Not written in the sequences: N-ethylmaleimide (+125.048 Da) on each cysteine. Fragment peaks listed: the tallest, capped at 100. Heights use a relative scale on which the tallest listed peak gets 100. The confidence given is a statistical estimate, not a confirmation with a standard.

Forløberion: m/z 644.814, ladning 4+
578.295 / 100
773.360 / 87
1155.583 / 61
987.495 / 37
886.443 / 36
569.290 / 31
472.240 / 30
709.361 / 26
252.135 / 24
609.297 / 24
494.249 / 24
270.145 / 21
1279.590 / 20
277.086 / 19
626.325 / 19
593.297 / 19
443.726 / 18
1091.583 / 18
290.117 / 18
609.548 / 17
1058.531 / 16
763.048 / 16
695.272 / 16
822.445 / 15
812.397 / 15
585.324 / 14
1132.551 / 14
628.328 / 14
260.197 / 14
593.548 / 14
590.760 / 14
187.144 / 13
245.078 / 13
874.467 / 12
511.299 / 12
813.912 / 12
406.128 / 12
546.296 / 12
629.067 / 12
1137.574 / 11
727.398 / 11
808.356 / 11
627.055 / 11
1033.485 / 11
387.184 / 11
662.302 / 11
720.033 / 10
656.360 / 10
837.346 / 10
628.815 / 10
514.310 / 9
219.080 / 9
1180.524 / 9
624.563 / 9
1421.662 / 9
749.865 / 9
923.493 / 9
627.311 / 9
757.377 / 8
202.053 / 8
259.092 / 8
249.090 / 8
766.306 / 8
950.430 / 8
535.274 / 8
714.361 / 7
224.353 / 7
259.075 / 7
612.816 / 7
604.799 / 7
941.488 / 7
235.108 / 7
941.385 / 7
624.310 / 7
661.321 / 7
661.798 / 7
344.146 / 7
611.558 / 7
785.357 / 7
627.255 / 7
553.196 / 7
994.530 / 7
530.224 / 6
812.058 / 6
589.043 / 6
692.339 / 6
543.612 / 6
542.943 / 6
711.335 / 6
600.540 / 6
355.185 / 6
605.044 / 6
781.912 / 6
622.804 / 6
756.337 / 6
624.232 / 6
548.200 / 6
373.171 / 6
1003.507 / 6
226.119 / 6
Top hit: AAM[Oxidation]EEFAAIKDEVPATIM[Oxidation]DNHLK [confident]
Elemental formula: C111H178N28O38S2 | Calculated monoisotopic mass: 2575.2298 Da | Cleavages seen: 19 of 22 | Source protein: Brahma associated protein 155 kDa (mor, Q9VF03) | Protein positions: 749-771 | Taxon: Drosophila melanogaster
What each peak is: 260.197 (y_2), 511.299 (y_4), 626.325 (y_5), 773.360 (y_6), 387.184 (y_6²⁺), 886.443 (y_7), 443.726 (y_7²⁺), 987.495 (y_8), 494.249 (y_8²⁺), 1058.531 (y_9), 1155.583 (y_10), 578.295 (y_10²⁺), 749.865 (y_13²⁺), 813.912 (y_14²⁺), 542.943 (y_14³⁺), 941.488 (y_17²⁺), 720.033 (y_19³⁺), 763.048 (y_20³⁺), 812.058 (y_21³⁺), 627.055 (y_22⁴⁺), 290.117 (b_3), 548.200 (b_5), 695.272 (b_6), 766.306 (b_7), 837.346 (b_8), 950.430 (b_9), 661.798 (b_12²⁺), 1421.662 (b_13), 711.335 (b_13²⁺), 1033.485 (b_19²⁺), 609.297 (y_5-NH3), 709.361 (y_6-CH4SO), 756.337 (y_6-NH3), 355.185 (y_6-CH4SO²⁺), 822.445 (y_7-CH4SO), 923.493 (y_8-CH4SO), 994.530 (y_9-CH4SO), 1091.583 (y_10-CH4SO), 1137.574 (y_10-H2O), 546.296 (y_10-CH4SO²⁺), 569.290 (y_10-H2O²⁺), 781.912 (y_14-CH4SO²⁺), 226.119 (b_3-CH4SO), 628.815 (prec-CH4SO⁴⁺), 219.080 (internal AM[Oxidation]), 245.078 (internal DE), 249.090 (internal M[Oxidation]E-CO), 252.135 (internal PAT-H2O), 259.075 (internal M[Oxidation]E-H2O), 259.092 (internal EE), 270.145 (internal PAT), 277.086 (internal M[Oxidation]E), 344.146 (internal DEV), 373.171 (internal KDE), 406.128 (internal M[Oxidation]EE), 472.240 (internal KDEV), 553.196 (internal M[Oxidation]EEF), 627.311 (y_22⁴⁺ 13C), 629.067 (prec-CH4SO⁴⁺ 13C), 662.302 (b_12²⁺ 13C), 812.397 (y_21³⁺ 13C)

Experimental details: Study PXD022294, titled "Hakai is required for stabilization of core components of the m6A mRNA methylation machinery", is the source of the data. The sample was taken from Drosophila melanogaster. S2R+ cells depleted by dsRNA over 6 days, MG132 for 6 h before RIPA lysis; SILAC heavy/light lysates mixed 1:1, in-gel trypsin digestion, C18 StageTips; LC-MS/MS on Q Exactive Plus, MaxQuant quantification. Conditions of this sample: strain: S2R+; material: cells; genotype: control knockdown (lacZ dsRNA). Digestion of the proteins employed trypsin. Spectra from Q Exactive Plus, fragmentation method HCD.